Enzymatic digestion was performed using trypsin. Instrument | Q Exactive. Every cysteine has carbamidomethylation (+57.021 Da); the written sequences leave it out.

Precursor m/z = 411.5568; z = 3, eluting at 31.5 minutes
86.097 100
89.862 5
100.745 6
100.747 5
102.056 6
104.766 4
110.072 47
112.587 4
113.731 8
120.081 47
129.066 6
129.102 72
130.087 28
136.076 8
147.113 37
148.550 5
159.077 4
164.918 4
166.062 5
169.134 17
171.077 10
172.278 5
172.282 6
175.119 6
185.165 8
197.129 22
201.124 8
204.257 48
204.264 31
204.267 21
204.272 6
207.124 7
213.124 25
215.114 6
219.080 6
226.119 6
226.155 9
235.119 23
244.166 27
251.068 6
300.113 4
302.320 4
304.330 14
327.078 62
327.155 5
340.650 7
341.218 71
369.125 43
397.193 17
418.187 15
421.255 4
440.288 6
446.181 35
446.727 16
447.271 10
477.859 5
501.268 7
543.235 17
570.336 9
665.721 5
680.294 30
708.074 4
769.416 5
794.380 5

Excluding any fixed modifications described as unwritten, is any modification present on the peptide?
None to report.

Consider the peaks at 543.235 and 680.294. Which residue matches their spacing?
With a residue mass of 137.059, histidine (H) matches the gap of 137.059.

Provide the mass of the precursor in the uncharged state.
Neutral mass = 3 × (m/z − 1.00728) = 1231.649 Da.

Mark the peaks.
147.113: y1 +K, 244.166: y2 +P, 341.218: y3 +P, 440.288: y4 +V, 446.181: b3 +CRE, 543.235: b4 +P, 680.294: b5 +H, 340.650: b5^2, 397.193: b6^2 +L, 446.727: b7^2 +V, 129.102: y1-18, 130.087: y1-17, 226.155: y2-18, 300.113: b2-17, 418.187: a3, 169.134: VP-28 internal, 197.129: VP internal, 207.124: PH-28 internal, 235.119: PH internal, 447.271: PHLV internal, 86.097: immonium L/I, 102.056: immonium E, 110.072: immonium H

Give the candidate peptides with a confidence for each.
CREPHLVPPK
Confidence in the match: firm
Lower-ranked matches: none found